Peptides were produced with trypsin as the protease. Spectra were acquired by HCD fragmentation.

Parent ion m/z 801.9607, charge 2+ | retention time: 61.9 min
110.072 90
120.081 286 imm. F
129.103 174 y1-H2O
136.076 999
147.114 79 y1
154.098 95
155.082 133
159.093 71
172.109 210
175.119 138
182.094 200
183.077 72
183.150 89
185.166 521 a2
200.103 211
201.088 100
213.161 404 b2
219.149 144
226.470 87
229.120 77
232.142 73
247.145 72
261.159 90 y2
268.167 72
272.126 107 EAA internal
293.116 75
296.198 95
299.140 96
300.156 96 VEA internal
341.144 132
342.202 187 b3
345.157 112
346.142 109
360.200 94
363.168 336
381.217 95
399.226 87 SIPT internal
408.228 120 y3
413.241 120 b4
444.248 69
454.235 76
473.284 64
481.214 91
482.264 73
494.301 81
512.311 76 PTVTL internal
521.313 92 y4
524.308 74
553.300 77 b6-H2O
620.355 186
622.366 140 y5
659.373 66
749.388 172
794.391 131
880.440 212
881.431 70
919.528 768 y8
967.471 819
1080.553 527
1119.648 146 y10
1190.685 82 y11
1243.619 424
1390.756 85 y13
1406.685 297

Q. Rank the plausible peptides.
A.
#1 LVEAASIPTVTLFNK (99%)

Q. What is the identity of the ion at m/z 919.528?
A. The ion at m/z 919.528 is y8, corresponding to the last 8 residues (PTVTLFNK), charge 1+.

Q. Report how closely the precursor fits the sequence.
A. Theory gives m/z 801.9587; the error is then +2.5 ppm.